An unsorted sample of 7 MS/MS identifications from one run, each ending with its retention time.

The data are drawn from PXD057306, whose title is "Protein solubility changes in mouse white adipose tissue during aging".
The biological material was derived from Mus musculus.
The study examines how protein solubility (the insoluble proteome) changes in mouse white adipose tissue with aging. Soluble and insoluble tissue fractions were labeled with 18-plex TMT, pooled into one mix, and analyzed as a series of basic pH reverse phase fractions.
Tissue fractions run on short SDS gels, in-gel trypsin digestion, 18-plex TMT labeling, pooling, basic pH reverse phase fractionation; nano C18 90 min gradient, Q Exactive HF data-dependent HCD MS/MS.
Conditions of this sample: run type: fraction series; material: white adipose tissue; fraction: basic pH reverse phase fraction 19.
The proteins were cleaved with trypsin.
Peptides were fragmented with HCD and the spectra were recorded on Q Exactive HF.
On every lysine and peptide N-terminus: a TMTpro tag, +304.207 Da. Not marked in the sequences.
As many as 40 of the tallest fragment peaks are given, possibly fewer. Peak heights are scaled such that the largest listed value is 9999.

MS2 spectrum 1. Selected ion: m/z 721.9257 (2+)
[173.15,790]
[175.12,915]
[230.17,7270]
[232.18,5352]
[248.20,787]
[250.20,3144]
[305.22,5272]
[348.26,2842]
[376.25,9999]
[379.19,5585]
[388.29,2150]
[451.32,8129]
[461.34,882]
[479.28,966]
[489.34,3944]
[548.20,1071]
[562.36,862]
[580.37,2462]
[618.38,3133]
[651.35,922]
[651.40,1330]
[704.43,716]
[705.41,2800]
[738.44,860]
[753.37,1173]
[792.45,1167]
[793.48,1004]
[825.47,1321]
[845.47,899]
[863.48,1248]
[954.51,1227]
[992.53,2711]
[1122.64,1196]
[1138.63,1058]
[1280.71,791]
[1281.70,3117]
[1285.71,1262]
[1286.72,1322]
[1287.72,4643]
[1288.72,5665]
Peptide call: AIESSAEK (0.99)
Peak identities: 451.32 -> y1 | 580.37 -> y2 | 651.40 -> y3 | 738.44 -> y4 | 825.47 -> y5 | 954.51 -> y6 | 376.25 -> b1 | 489.34 -> b2 | 618.38 -> b3 | 705.41 -> b4 | 792.45 -> b5 | 863.48 -> b6 | 992.53 -> b7 | 562.36 -> y2-H2O | 845.47 -> b6-H2O | 348.26 -> a1 | 461.34 -> a2 | 305.22 -> tag ion
RT (min): 14.2

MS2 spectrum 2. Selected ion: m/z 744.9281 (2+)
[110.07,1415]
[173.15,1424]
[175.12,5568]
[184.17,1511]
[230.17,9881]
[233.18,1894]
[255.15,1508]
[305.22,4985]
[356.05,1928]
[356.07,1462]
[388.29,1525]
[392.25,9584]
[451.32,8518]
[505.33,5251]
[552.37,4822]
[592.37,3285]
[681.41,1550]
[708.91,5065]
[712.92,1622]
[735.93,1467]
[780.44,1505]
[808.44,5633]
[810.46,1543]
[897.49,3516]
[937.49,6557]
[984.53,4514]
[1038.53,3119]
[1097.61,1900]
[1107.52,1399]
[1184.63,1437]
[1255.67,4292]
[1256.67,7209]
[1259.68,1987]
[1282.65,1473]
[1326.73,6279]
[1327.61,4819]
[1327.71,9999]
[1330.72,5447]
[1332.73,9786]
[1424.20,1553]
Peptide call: SLSSEETK (0.99)
Peak identities: 451.32 -> y1 | 552.37 -> y2 | 681.41 -> y3 | 810.46 -> y4 | 897.49 -> y5 | 984.53 -> y6 | 1097.61 -> y7 | 392.25 -> b1 | 505.33 -> b2 | 592.37 -> b3 | 808.44 -> b5 | 937.49 -> b6 | 1038.53 -> b7 | 780.44 -> a5 | 735.93 -> precursor-H2O++ | 305.22 -> tag ion
RT (min): 14.1

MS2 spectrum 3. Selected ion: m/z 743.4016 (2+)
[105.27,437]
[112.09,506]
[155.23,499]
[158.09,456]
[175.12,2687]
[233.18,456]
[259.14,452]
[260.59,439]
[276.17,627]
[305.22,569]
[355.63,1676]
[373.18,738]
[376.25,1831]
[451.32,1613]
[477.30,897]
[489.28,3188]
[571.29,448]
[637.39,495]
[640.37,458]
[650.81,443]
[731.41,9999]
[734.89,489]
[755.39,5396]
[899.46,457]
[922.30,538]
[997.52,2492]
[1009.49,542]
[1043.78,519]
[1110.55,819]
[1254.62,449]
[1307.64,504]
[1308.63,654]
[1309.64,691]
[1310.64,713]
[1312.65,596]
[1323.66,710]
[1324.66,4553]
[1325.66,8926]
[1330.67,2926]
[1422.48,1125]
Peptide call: ATYDIEVNTR (0.99)
Peak identities: 175.12 -> y1 | 276.17 -> y2 | 489.28 -> y4 | 731.41 -> y6 | 1009.49 -> y8 | 1110.55 -> y9 | 376.25 -> b1 | 477.30 -> b2 | 640.37 -> b3 | 755.39 -> b4 | 997.52 -> b6 | 158.09 -> y1-NH3 | 259.14 -> y2-NH3 | 373.18 -> y3-NH3 | 734.89 -> precursor-NH3++ | 112.09 -> imm R-NH3 | 305.22 -> tag ion
RT (min): 23.1

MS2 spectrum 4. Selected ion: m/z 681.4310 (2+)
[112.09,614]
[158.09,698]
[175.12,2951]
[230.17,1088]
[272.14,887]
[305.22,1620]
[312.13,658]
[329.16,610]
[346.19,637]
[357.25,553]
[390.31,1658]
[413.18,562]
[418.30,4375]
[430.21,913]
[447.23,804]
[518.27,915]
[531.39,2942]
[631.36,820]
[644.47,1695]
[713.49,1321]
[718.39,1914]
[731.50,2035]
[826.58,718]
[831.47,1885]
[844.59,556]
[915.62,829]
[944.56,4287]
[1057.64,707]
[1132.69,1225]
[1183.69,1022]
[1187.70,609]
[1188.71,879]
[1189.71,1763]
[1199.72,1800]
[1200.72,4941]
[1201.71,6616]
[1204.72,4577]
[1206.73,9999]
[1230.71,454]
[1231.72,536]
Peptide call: ILISLATGNR (0.99)
Peak identities: 175.12 -> y1 | 346.19 -> y3 | 447.23 -> y4 | 518.27 -> y5 | 631.36 -> y6 | 718.39 -> y7 | 831.47 -> y8 | 944.56 -> y9 | 418.30 -> b1 | 531.39 -> b2 | 644.47 -> b3 | 731.50 -> b4 | 844.59 -> b5 | 915.62 -> b6 | 158.09 -> y1-NH3 | 272.14 -> y2-NH3 | 329.16 -> y3-NH3 | 430.21 -> y4-NH3 | 713.49 -> b4-H2O | 826.58 -> b5-H2O | 390.31 -> a1 | 112.09 -> imm R-NH3 | 305.22 -> tag ion
RT (min): 55.6

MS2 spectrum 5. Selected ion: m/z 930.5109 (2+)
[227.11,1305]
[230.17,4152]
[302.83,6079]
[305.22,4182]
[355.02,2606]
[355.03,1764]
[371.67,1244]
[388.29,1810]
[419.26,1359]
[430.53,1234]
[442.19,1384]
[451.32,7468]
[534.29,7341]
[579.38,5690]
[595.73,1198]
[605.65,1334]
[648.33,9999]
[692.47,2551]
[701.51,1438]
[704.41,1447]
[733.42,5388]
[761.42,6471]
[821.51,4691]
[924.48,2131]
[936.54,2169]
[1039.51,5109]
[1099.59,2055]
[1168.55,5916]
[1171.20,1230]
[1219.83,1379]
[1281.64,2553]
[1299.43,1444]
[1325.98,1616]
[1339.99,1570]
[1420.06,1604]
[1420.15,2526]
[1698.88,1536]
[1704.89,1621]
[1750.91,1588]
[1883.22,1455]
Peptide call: NDNIYDELQK (0.99)
Peak identities: 451.32 -> y1 | 579.38 -> y2 | 692.47 -> y3 | 821.51 -> y4 | 936.54 -> y5 | 1099.59 -> y6 | 419.26 -> b1 | 534.29 -> b2 | 648.33 -> b3 | 761.42 -> b4 | 924.48 -> b5 | 1039.51 -> b6 | 1168.55 -> b7 | 1281.64 -> b8 | 733.42 -> a4 | 305.22 -> tag ion
RT (min): 40.2

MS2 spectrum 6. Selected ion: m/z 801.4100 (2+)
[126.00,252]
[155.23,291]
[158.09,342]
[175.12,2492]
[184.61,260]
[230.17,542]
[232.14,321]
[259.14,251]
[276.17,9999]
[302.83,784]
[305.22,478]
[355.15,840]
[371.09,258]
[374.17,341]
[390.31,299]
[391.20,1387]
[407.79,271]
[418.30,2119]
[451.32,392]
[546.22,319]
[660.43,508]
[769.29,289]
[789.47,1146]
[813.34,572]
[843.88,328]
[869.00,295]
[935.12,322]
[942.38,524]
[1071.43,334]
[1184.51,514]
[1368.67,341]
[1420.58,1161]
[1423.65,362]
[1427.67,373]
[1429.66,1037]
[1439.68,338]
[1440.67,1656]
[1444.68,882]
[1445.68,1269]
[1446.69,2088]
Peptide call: LLEEYSGDDTR (0.99)
Peak identities: 175.12 -> y1 | 276.17 -> y2 | 391.20 -> y3 | 813.34 -> y7 | 942.38 -> y8 | 1071.43 -> y9 | 1184.51 -> y10 | 418.30 -> b1 | 660.43 -> b3 | 789.47 -> b4 | 158.09 -> y1-NH3 | 259.14 -> y2-NH3 | 374.17 -> y3-NH3 | 546.22 -> y5-NH3 | 390.31 -> a1 | 305.22 -> tag ion
RT (min): 33.6

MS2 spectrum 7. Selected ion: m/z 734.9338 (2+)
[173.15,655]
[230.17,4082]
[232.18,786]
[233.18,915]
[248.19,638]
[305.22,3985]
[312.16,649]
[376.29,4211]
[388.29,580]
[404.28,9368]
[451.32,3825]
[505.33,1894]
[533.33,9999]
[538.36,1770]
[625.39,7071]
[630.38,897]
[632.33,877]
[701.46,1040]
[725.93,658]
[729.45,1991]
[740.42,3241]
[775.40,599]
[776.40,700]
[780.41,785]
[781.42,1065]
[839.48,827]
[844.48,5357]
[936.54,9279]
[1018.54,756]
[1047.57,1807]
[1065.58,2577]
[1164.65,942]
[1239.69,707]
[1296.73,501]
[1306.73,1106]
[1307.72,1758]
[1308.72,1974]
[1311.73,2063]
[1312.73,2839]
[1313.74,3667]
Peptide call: VEPVDSSK (0.99)
Peak identities: 451.32 -> y1 | 538.36 -> y2 | 625.39 -> y3 | 740.42 -> y4 | 839.48 -> y5 | 936.54 -> y6 | 1065.58 -> y7 | 404.28 -> b1 | 533.33 -> b2 | 630.38 -> b3 | 729.45 -> b4 | 844.48 -> b5 | 1018.54 -> b7 | 1047.57 -> y7-H2O | 376.29 -> a1 | 505.33 -> a2 | 701.46 -> a4 | 725.93 -> precursor-H2O++ | 312.16 -> int PVD | 305.22 -> tag ion
RT (min): 16.9